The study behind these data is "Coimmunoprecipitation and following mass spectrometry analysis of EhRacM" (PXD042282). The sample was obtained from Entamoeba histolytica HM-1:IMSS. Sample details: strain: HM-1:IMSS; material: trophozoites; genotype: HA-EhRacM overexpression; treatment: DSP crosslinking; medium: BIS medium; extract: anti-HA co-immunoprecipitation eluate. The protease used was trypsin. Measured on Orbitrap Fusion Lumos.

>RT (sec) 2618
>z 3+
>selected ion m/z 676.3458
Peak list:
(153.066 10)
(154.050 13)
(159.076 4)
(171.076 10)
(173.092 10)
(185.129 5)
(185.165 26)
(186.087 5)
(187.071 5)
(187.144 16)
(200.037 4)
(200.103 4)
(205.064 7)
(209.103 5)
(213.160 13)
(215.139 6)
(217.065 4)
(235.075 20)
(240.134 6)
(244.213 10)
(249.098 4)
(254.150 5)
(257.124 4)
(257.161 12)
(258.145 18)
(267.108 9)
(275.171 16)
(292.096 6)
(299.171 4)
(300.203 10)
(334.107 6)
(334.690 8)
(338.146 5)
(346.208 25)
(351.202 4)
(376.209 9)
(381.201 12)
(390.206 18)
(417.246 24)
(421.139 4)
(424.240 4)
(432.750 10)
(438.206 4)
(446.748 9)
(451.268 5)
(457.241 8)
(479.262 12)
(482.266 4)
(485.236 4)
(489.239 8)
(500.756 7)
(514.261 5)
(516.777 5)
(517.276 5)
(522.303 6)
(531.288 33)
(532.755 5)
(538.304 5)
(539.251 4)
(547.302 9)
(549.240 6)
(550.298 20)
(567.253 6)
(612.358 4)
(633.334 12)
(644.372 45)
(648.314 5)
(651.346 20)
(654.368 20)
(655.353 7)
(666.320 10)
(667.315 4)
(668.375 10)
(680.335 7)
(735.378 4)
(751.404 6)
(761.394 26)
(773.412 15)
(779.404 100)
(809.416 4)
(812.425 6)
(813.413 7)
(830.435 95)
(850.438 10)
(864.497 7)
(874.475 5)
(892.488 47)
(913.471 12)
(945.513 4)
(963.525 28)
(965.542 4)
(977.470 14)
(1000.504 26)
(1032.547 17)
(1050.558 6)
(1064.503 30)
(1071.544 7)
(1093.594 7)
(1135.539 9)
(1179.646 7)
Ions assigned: 275.17 is y2; 346.21 is y3; 417.25 is y4; 531.29 is y5; 644.37 is y6; 773.41 is y7; 830.44 is y8; 977.47 is y9; 489.24 is y9(2+); 1064.50 is y10; 532.76 is y10(2+); 1135.54 is y11; 213.16 is b2; 479.26 is b4; 240.13 is b4(2+); 550.30 is b5; 651.35 is b6; 779.40 is b7; 390.21 is b7(2+); 892.49 is b8; 446.75 is b8(2+); 963.53 is b9; 482.27 is b9(2+); 1050.56 is b10; 257.16 is y2-H2O; 258.15 is y2-NH3; 514.26 is y5-NH3; 812.43 is y8-H2O; 813.41 is y8-NH3; 913.47 is y9-CH4SO; 457.24 is y9-CH4SO(2+); 1000.50 is y10-CH4SO; 500.76 is y10-CH4SO(2+); 1071.54 is y11-CH4SO; 680.34 is y13-NH3(2+); 633.33 is b6-H2O; 761.39 is b7-H2O; 381.20 is b7-H2O(2+); 874.48 is b8-H2O; 945.51 is b9-H2O; 1032.55 is b10-H2O; 516.78 is b10-H2O(2+); 185.17 is a2; 451.27 is a4; 522.30 is a5; 751.40 is a7; 864.50 is a8; 159.08 is internal AS; 173.09 is internal AT; 185.13 is internal LA; 186.09 is internal NA; 187.07 is internal GE; 200.10 is internal AQ; 205.06 is internal M(ox)G; 209.10 is internal HA; 217.07 is internal SM(ox)-H2O; 235.08 is internal SM(ox); 249.10 is internal EH-H2O; 257.12 is internal NAA; 267.11 is internal EH; 292.10 is internal SM(ox)G; 299.17 is internal LNA; 334.11 is internal M(ox)GE; 338.15 is internal EHA; 421.14 is internal SM(ox)GE; 438.21 is internal HATQ; 517.28 is b10-H2O(2+) isotope
Peptide: IVEHATQLASM(ox)GELNAAQK 99%
Chemical formula: C85H143N25O30S
Monoisotopic mass: 2026.0153 Da
Share of listed intensity explained: 79%
Bonds covered: 15 of 18
Protein: WD domain containing protein (EHI_103410, A0A8U0WQ03)
Protein's organism: Entamoeba histolytica
Residues the ladder does not order: I1-V2, E3-H4, Q18-K19